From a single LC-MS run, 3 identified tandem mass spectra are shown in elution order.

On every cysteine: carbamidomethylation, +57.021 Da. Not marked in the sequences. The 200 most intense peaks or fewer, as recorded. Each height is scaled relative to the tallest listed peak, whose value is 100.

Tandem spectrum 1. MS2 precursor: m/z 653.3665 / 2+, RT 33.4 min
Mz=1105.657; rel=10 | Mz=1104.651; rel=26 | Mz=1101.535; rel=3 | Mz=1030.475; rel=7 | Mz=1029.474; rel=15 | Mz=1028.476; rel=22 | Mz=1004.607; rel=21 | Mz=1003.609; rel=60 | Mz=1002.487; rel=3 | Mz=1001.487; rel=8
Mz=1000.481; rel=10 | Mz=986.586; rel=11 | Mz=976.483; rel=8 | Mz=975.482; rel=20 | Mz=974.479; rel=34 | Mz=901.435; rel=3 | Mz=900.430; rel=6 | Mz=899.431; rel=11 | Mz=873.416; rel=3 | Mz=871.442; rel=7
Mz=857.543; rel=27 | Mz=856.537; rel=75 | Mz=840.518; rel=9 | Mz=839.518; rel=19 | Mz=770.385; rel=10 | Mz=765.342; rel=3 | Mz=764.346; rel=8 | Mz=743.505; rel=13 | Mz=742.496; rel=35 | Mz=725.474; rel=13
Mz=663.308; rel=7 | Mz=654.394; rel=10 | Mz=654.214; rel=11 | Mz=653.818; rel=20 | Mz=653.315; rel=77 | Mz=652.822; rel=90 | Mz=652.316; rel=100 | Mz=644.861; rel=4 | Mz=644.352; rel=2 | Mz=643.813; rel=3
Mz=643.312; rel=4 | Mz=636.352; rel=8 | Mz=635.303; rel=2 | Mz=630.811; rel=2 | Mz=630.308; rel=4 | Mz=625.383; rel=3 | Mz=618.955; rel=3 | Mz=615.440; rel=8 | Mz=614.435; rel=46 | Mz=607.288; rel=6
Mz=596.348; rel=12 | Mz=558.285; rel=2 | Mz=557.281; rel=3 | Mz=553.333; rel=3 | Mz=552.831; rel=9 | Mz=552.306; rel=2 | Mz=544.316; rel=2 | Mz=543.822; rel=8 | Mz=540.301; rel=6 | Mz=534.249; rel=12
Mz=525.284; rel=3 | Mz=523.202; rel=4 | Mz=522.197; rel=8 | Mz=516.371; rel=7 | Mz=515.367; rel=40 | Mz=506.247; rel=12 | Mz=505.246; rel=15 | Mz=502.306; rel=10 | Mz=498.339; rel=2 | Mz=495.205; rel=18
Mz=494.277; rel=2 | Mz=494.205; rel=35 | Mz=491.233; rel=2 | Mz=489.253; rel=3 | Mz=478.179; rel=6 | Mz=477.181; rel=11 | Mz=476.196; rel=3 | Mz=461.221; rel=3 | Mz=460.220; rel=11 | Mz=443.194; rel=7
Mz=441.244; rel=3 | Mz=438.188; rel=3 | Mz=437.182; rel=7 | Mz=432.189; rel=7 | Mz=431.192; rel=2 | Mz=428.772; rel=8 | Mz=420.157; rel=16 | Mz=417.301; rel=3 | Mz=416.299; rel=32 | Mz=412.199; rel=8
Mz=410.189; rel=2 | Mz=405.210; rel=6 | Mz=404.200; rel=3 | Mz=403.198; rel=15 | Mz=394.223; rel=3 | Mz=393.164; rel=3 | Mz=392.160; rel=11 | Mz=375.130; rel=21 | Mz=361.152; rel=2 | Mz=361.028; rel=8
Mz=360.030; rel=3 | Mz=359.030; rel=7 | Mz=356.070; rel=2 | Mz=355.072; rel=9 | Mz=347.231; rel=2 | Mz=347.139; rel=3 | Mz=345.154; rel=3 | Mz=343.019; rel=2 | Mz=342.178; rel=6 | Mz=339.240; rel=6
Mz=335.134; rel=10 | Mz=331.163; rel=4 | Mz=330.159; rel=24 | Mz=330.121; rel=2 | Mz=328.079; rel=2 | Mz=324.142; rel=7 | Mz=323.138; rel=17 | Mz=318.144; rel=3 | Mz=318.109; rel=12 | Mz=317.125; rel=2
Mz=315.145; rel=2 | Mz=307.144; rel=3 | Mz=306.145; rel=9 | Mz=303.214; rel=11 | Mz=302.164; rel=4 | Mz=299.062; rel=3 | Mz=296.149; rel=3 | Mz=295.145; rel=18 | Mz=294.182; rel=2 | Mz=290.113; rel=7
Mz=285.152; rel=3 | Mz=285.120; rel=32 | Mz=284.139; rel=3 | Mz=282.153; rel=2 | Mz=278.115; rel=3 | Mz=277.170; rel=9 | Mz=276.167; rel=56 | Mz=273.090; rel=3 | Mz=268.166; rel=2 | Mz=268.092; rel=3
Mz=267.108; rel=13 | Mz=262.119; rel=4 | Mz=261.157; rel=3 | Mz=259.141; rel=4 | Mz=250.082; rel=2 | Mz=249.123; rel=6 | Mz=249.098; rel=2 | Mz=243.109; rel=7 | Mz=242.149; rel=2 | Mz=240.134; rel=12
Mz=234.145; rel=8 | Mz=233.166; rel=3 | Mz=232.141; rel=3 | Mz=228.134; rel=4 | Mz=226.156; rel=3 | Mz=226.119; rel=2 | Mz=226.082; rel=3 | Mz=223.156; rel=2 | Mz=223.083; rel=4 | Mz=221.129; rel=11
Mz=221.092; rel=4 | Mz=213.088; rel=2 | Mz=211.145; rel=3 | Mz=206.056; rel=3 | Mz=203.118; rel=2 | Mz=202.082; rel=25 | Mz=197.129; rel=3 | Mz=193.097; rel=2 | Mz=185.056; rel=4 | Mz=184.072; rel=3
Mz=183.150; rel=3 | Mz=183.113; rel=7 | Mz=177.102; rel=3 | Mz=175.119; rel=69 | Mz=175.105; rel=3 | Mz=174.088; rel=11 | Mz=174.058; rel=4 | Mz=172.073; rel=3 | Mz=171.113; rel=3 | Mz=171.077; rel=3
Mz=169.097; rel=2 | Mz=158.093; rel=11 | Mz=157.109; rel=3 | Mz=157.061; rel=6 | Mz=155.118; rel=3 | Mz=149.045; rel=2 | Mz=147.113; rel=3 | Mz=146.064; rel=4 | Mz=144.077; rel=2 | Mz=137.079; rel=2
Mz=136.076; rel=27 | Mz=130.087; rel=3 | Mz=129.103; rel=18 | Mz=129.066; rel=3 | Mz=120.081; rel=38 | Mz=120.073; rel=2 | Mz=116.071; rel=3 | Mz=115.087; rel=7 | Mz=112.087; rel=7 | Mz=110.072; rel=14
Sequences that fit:
1. NSTFNQVVLKR [0.99]
Chemical formula: C57H96N18O17
Calculated mass: 1304.7201 Da
Precursor mass error: -1.3 ppm
Intensity explained: 38%
Backbone bonds with an ion: 10 of 10
Order not shown by the fragments: none
What each peak is: R-NH3 immonium 112.087, F immonium 120.081, y1-H2O 157.109, y1-NH3 158.093, a2 174.088, y1 175.119, b2-H2O 184.072, b2-NH3 185.056, b2 202.082, internal-TF-CO 221.129, internal-QV 228.134, internal-NQ 243.109, internal-TF 249.123, internal-FN 262.119, b3-H2O 285.120, y2 303.214, internal-NQV 342.178, y3 416.299, y3+i 417.301, y7²⁺ 428.772, b4-H2O 432.189, internal-NQVV 441.244, y4-NH3 498.339, y8²⁺ 502.306, y4 515.367, y4+i 516.371, y9-H2O²⁺ 543.822, y9-NH3²⁺ 544.316, y9²⁺ 552.831, y9²⁺+i 553.333, y10²⁺ 596.348, y5 614.435, y5+i 615.440, y6-NH3 725.474, y6 742.496, y6+i 743.505, y7-NH3 839.518, y7-NH3+i 840.518, y7 856.537, y7+i 857.543, b8-NH3 873.416, y8-NH3 986.586, y8 1003.609, y8+i 1004.607, y9 1104.651, y9+i 1105.657

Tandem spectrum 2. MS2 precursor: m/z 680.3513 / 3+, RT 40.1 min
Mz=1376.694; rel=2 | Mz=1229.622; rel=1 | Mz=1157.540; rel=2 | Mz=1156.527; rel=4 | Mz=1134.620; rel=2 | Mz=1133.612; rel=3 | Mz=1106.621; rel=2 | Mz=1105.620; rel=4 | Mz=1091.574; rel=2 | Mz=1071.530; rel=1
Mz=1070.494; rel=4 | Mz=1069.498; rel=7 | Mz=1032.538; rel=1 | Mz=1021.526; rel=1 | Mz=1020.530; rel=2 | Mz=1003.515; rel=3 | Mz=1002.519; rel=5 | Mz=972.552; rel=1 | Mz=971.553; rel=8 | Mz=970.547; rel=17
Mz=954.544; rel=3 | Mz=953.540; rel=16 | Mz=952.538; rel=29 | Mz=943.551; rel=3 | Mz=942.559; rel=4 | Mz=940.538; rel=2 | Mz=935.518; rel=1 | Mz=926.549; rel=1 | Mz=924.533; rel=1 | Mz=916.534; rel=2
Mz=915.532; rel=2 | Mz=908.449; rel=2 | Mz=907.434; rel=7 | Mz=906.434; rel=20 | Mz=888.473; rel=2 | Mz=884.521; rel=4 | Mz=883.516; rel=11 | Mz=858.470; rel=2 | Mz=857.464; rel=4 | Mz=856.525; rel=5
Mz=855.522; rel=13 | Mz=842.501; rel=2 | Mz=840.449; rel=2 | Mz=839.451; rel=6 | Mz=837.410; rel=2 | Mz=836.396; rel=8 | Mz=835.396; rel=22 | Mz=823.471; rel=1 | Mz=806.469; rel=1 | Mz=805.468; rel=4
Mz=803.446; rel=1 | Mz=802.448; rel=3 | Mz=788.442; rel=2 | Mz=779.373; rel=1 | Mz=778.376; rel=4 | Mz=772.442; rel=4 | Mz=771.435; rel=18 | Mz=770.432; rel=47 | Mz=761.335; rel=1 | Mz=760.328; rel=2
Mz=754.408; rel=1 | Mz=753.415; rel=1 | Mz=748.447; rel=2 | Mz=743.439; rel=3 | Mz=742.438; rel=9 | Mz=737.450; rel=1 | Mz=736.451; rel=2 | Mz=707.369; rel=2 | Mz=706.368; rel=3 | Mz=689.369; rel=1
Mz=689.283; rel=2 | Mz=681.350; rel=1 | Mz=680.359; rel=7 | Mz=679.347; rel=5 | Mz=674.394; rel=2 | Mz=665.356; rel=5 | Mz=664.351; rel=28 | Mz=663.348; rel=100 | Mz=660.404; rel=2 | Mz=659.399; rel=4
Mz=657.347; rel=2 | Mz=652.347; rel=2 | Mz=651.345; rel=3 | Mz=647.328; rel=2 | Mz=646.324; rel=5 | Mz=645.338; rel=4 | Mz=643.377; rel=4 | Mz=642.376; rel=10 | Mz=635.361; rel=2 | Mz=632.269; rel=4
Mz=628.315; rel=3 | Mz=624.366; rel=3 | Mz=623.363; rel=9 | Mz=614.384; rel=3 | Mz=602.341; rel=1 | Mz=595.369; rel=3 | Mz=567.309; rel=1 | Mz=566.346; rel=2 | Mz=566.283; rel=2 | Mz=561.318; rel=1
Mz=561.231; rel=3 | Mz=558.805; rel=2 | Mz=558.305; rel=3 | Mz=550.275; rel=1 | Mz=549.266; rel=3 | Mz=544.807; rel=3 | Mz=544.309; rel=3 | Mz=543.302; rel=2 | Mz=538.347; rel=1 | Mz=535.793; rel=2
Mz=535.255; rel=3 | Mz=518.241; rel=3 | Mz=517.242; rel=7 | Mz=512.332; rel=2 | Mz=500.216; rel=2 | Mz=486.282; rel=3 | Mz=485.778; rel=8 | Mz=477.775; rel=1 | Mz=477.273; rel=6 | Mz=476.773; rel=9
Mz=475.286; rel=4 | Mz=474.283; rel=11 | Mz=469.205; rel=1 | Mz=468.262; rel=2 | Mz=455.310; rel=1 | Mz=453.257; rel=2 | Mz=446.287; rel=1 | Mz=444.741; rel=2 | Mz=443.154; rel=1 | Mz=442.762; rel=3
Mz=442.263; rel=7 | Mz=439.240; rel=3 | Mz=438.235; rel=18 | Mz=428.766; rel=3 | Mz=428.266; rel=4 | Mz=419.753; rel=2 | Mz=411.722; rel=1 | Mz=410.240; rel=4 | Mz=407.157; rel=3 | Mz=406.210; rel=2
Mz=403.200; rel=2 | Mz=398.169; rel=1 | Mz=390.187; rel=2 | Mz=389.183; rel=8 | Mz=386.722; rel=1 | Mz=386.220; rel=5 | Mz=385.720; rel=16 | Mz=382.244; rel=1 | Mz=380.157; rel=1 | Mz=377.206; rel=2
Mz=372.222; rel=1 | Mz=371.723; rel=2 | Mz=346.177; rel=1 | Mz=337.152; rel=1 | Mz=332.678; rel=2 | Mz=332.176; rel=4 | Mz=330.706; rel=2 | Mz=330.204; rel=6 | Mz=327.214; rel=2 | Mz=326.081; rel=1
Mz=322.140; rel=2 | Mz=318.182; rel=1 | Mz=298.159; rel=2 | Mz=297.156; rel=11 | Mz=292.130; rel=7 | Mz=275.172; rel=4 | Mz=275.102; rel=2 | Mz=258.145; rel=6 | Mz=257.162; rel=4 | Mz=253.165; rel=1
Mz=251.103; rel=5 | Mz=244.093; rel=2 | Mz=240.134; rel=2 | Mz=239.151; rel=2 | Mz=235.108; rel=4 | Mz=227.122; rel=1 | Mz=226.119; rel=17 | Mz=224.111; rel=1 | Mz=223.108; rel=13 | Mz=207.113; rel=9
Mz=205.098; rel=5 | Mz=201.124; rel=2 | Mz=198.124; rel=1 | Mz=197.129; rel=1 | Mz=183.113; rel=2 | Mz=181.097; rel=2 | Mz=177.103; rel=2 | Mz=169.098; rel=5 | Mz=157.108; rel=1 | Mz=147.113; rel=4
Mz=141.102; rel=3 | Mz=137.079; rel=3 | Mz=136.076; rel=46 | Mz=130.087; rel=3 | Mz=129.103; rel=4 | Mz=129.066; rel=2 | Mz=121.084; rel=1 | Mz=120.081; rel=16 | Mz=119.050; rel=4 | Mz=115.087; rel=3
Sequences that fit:
1. FGIRPAQLSYAGDPQYQK [0.99]
Chemical formula: C93H139N25O27
Calculated mass: 2038.0272 Da
Precursor mass error: +2.4 ppm
Intensity explained: 78%
Backbone bonds with an ion: 14 of 17
Order not shown by the fragments: F1-G2, P5-A6, P14-Q15
What each peak is: F immonium 120.081, F immonium+i 121.084, internal-AG 129.066, y1-H2O 129.103, y1-NH3 130.087, Y immonium 136.076, Y immonium+i 137.079, internal-PA-CO 141.102, y1 147.113, internal-PA 169.098, a2 177.103, internal-LS-H2O 183.113, internal-PQ-CO 198.124, internal-LS 201.124, b2 205.098, internal-YA-CO 207.113, internal-SY-CO 223.108, internal-SY-CO+i 224.111, internal-PQ 226.119, internal-PQ+i 227.122, internal-YA 235.108, internal-AGD 244.093, internal-SY 251.103, y2-H2O 257.162, y2-NH3 258.145, y2 275.172, internal-QY 292.130, internal-PAQ 297.156, internal-PAQ+i 298.159, b3 318.182, internal-SYA 322.140, internal-GIR 327.214, y5²⁺ 332.176, y5²⁺+i 332.678, b7-NH3²⁺ 377.206, b7²⁺ 385.720, b7²⁺+i 386.220, b7²⁺+2i 386.722, internal-PQY 389.183, internal-PQY+i 390.187, internal-GDPQ 398.169, internal-YAGD 407.157, internal-PAQL 410.240, y3 438.235, y3+i 439.240, b8²⁺ 442.263, b8²⁺+i 442.762, a4 446.287, internal-RPAQ 453.257, b4 474.283, b4+i 475.286, b9-H2O²⁺ 476.773, b9-H2O²⁺+i 477.273, b9-H2O²⁺+2i 477.775, b9²⁺ 485.778, b9²⁺+i 486.282, internal-PQYQ 517.242, internal-PQYQ+i 518.241, y9²⁺ 535.255, y4-NH3 549.266, b10-H2O²⁺ 558.305, b10-H2O²⁺+i 558.805, b10²⁺ 567.309, b6 642.376, b6+i 643.377, y5-NH3 646.324, y5-NH3+i 647.328, y5 663.348, y5+i 664.351, y5+2i 665.356, a7 742.438, a7+i 743.439, b7 770.432, b7+i 771.435, b7+2i 772.442, y6 778.376, y6+i 779.373, y7 835.396, y7+i 836.396, a8 855.522, a8+i 856.525, b8 883.516, b8+i 884.521, y8 906.434, y8+i 907.434, a9 942.559, b9-H2O 952.538, b9-H2O+i 953.540, b9-H2O+2i 954.544, b9 970.547, b9+i 971.553, b9+2i 972.552, y9 1069.498, y9+i 1070.494, a10 1105.620, a10+i 1106.621, b10 1133.612, b10+i 1134.620, y10 1156.527, y10+i 1157.540, b13 1376.694

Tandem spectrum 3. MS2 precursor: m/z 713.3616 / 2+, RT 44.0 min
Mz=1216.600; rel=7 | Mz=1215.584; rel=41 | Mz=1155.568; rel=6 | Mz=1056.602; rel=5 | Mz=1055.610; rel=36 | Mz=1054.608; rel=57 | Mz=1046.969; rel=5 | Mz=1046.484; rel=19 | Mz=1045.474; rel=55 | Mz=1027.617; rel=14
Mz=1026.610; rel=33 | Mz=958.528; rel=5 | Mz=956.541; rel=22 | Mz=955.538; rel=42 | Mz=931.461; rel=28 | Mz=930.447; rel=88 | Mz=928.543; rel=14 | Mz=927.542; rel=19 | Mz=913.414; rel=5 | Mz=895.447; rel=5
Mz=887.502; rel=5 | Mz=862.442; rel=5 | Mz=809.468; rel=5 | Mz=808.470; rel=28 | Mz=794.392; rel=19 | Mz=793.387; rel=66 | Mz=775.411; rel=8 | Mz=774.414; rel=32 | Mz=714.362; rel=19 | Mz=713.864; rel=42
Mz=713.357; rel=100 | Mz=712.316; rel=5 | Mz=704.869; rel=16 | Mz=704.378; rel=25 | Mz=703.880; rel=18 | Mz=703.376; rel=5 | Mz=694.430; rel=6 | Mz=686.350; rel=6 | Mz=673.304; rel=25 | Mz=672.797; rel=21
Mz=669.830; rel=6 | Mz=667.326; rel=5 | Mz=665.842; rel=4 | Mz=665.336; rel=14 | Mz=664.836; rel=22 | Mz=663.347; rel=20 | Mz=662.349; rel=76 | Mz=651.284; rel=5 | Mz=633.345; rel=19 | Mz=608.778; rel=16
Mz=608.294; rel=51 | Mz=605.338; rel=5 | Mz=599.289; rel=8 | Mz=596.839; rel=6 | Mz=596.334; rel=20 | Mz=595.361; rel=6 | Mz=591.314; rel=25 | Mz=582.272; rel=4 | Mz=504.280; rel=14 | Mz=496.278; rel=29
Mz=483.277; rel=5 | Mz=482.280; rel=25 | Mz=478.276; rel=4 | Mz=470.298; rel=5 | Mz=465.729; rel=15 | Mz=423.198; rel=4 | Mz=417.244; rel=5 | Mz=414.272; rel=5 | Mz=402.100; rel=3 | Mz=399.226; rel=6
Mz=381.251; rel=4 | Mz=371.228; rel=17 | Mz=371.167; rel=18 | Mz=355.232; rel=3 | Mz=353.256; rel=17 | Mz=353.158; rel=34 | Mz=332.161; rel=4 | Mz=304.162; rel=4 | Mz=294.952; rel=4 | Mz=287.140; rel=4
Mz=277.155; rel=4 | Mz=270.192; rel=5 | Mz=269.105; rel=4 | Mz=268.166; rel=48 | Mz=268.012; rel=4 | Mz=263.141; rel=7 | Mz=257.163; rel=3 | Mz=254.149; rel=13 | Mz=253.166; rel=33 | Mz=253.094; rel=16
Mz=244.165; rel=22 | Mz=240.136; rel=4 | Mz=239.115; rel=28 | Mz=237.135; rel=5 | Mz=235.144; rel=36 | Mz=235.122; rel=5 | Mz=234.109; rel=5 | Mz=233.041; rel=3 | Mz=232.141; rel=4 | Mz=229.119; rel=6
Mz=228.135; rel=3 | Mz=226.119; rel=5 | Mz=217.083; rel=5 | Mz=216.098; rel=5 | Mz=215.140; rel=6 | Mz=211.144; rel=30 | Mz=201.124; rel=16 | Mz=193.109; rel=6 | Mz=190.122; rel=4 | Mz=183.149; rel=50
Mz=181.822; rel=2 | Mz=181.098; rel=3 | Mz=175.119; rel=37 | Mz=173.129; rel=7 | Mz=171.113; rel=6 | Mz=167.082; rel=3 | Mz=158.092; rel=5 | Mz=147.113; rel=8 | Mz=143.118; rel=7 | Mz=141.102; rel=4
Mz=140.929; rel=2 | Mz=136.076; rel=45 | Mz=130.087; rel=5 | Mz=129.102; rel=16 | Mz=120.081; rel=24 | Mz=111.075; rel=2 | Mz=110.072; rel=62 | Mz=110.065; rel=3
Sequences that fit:
1. PLGLDHMASSIER [0.99]
Chemical formula: C60H100N18O20S
Calculated mass: 1424.7082 Da
Precursor mass error: +0.3 ppm
Intensity explained: 50%
Backbone bonds with an ion: 12 of 12
Order not shown by the fragments: none
What each peak is: H immonium 110.072, H immonium+i 111.075, internal-LG-CO 143.118, y1-NH3 158.092, internal-LG 171.113, internal-SI-CO 173.129, y1 175.119, a2 183.149, internal-SI 201.124, b2 211.144, internal-LD 229.119, internal-DH 253.094, b3 268.166, internal-HM 269.105, y2 304.162, a4 353.256, b4 381.251, internal-LGLD 399.226, y3 417.244, internal-GLDH 423.198, y8²⁺ 465.729, b5 496.278, y4 504.280, y5 591.314, y11-H2O²⁺ 599.289, y11²⁺ 608.294, y6 662.349, y6+i 663.347, y12²⁺ 664.836, y12²⁺+i 665.336, y12²⁺+2i 665.842, precursor²⁺ 713.357, precursor²⁺+i 713.864, precursor²⁺+2i 714.362, y7 793.387, y7+i 794.392, y8-NH3 913.414, y8 930.447, y9 1045.474, y9+i 1046.484, y11 1215.584

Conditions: The sample under study is from Homo sapiens. Fragment ions were generated by HCD.